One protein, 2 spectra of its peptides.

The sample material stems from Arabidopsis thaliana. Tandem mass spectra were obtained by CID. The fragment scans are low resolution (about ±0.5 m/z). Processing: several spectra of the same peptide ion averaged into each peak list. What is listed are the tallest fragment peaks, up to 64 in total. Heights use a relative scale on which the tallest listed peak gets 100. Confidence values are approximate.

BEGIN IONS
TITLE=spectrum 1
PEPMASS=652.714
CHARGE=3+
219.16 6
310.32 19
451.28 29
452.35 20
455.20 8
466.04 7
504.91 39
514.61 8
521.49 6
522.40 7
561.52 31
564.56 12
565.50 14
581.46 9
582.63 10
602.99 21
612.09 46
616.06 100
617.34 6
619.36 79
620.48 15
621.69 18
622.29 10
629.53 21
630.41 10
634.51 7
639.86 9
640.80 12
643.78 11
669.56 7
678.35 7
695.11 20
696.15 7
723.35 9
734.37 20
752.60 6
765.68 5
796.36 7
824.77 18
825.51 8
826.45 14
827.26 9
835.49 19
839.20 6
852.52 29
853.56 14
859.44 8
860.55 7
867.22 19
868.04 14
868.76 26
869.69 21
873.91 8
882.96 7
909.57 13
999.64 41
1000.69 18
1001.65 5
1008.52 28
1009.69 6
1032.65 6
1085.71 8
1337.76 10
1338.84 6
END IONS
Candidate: [+304.2054]-SFGAELVLTDPAK[+304.2054], near certain, 99%
Assignments: 310.32 is y3++ | 451.28 is y1 | 455.20 is b6++ | 504.91 is b7++ | 522.40 is y2 | 561.52 is b8++ | 602.99 is b9-H2O++ | 612.09 is b9++ | 619.36 is y3 | 620.48 is y3 isotope | 669.56 is b10++ | 734.37 is y4 | 796.36 is b5 | 835.49 is y5 | 909.57 is b6 | 1008.52 is b7 | 1009.69 is b7 isotope | 1337.76 is b10 | 1338.84 is b10 isotope

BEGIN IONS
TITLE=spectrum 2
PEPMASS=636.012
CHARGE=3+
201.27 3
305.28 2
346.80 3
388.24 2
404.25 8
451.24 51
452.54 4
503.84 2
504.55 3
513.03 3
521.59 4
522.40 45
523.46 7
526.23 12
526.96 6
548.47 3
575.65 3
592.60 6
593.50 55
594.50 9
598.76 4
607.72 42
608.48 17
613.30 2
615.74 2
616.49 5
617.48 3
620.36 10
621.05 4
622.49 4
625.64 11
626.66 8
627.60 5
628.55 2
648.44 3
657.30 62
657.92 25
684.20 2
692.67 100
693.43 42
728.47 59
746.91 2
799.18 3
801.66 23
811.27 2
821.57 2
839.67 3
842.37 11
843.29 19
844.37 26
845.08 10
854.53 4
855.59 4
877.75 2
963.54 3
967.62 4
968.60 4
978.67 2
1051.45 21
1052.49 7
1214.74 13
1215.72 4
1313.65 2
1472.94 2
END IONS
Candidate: [+304.2054]-VTEGC[+57.0215]EAYVAAK[+304.2054], near certain, 99%
Assignments: 404.25 is b1 | 451.24 is y1 | 522.40 is y2 | 523.46 is y2 isotope | 526.23 is b7++ | 593.50 is y3 | 594.50 is y3 isotope | 607.72 is b8++ | 616.49 is b3-H2O | 648.44 is b9-H2O++ | 657.30 is b9++ | 728.47 is b11++ | 855.59 is y5 | 1051.45 is b7 | 1052.49 is b7 isotope | 1214.74 is b8 | 1313.65 is b9

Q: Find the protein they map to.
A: Bifunctional L-3-cyanoalanine synthase/cysteine synthase C1, mitochondrial (CYSC1, Q9S757).

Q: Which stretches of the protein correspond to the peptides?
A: VTEGCEAYVAAK (68-79), SFGAELVLTDPAK (155-167).

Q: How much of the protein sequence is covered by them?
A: The coverage comes to 25 of 368 residues, or 7%.